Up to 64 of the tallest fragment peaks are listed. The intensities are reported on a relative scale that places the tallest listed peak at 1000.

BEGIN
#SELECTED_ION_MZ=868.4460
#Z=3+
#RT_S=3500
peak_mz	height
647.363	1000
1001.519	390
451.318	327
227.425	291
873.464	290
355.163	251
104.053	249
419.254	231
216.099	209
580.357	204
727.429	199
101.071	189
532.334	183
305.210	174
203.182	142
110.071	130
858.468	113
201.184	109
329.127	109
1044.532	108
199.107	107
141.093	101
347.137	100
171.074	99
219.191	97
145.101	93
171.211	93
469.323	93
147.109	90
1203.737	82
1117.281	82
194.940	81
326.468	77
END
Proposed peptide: [+304.2054]-NLDPEQMSQVLDAMFEK[+304.2054] [99%]
Mods: an iTRAQ 8-plex tag on the N-terminus and an iTRAQ 8-plex tag on K17 | Chemical formula: C99[13C]14H183N27[15N]2O36S2 | Calculated mass: 2602.3232 Da | Error: -2.7 ppm | Explained intensity: 71% | Backbone bonds with an ion: 10 of 16 | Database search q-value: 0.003 | Observed mass: 2602.316 Da
Peak labels: 647.363 = b3 | 1001.519 = b6 | 451.318 = y1 | 873.464 = b5 | 355.163 = int(PEQ) | 104.053 = imm. M | 419.254 = b1 | 216.099 = int(SQ) | 580.357 = y2 | 727.429 = y3 | 101.071 = imm. Q | 532.334 = b2 | 305.210 = whole tag | 858.468 = y4 | 329.127 = int(QMS-H2O) | 1044.532 = y6 | 347.137 = int(QMS)

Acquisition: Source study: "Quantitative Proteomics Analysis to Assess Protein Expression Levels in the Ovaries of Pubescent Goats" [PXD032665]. organism=Capra hircus. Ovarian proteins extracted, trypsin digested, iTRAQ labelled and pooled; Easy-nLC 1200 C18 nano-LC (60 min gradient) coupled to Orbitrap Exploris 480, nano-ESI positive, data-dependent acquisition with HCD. Experimental condition: strain: Anhui white goat; material: ovary; itraq mix: prepubertal and pubertal ovaries. Proteins were proteolysed with trypsin.